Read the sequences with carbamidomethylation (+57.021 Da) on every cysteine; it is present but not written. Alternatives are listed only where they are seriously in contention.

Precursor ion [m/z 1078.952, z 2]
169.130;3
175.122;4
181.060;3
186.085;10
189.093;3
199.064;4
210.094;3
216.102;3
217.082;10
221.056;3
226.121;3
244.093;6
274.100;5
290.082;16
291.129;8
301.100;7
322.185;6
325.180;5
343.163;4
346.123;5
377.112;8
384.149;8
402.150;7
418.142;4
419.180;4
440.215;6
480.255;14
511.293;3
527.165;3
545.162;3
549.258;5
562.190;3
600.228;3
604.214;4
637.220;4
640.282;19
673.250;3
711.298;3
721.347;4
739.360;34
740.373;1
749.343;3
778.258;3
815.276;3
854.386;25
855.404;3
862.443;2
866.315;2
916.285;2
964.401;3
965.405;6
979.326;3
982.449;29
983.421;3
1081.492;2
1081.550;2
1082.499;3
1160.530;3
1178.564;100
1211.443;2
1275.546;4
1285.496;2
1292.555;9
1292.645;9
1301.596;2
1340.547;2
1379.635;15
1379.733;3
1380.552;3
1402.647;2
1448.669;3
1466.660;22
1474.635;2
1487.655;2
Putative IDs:
#1 SEGQCESSNPVQDVCSAFR (prob. 99%)
Calculated monoisotopic mass: 2155.8899 Da
Intensity explained: 71%
Bond coverage: 14 of 18
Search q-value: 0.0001
From protein: Serine peptidase inhibitor Kazal type 5 (SPINK5, G1SVW2)
Measured neutral mass: 2155.889 Da
Ion assignments:
y1: 175.122
y2: 322.185
y4: 480.255
y5: 640.282
y6: 739.360
y7: 854.386
y8: 982.449
y9: 1081.492
y10: 1178.564
y12: 1379.635
y13: 1466.660
b2: 217.082
b3: 274.100
b5: 562.190
b7: 778.258
b9: 979.326
y6-H2O: 721.347
y8-NH3: 965.405
y10-H2O: 1160.530
y13-H2O: 1448.669
b4-H2O: 384.149
b5-NH3: 545.162
b12-H2O: 1285.496
int GQ: 186.085
int QD: 244.093
int CE: 290.082
int VQD: 343.163
int CES: 377.112
int PVQD: 440.215

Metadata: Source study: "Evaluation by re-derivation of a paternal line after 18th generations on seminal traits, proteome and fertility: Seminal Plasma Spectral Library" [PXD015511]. Biological source: Oryctolagus cuniculus. The study asks whether 18 generations of selection for daily weight gain in a paternal rabbit line changed semen traits, the seminal plasma and sperm proteome, and fertility, by comparing two groups re-derived from vitrified embryos. These runs form a spectral library: a pool of seminal plasma from both groups, split into gel slices and run in data-dependent mode to support later SWATH quantification. The sample: strain: paternal line R; material: seminal plasma; extract: 1D SDS-PAGE gel slices, in-gel trypsin digest. enzyme=trypsin. The instrument was TripleTOF 5600.